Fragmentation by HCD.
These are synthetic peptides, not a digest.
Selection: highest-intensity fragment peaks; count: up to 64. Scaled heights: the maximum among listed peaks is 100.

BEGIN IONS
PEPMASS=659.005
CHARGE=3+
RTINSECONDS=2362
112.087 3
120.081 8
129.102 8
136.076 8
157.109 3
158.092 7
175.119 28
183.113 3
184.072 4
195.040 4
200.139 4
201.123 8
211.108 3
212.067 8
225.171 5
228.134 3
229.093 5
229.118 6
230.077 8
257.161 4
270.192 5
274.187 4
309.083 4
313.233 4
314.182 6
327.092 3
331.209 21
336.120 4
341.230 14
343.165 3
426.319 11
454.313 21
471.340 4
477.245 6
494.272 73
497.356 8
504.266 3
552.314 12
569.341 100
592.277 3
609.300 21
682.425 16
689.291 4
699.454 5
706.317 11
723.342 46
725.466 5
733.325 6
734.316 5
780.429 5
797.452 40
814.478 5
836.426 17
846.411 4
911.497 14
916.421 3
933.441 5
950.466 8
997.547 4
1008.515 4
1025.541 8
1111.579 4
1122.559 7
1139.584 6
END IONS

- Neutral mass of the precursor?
  1973.993 Da = 3 × (m/z − 1.00728).

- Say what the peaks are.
  * 175.119 = y1 +R
* 274.187 = y2 +V
* 331.209 = y3 +G
* 494.272 = y4 +Y
* 609.300 = y5 +D
* 723.342 = y6 +N
* 836.426 = y7 +L
* 950.466 = y8 +N
* 270.192 = b2 +RL
* 341.230 = b3 +A
* 454.313 = b4 +L
* 569.341 = b5 +D
* 682.425 = b6 +L
* 797.452 = b7 +D
* 911.497 = b8 +N
* 1025.541 = b9 +N
* 1139.584 = b10 +N
* 157.109 = y1-H2O
* 158.092 = y1-NH3
* 257.161 = y2-NH3
* 314.182 = y3-NH3
* 477.245 = y4-NH3
* 592.277 = y5-NH3
* 706.317 = y6-NH3
* 933.441 = y8-NH3
* 552.314 = b5-NH3
* 780.429 = b7-NH3
* 1008.515 = b9-NH3
* 504.266 = b9-H2O²⁺
* 1122.559 = b10-NH3
* 313.233 = a3
* 426.319 = a4
* 997.547 = a9
* 1111.579 = a10
* 200.139 = internal-NL-CO
* 201.123 = internal-LD-CO
* 228.134 = internal-NL
* 229.093 = internal-NN
* 229.118 = internal-LD
* 230.077 = internal-DN
* 336.120 = internal-DYG
* 112.087 = immonium R-NH3
* 136.076 = immonium Y

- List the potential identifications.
  RLALDLDNNNLNDYGVR
Certainty: firm

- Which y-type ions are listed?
  y1, y2, y3, y4, y5, y6, y7 and y8.

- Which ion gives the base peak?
  m/z 569.341 is assigned as b5, that is, the first 5 residues (RLALD), charge 1+.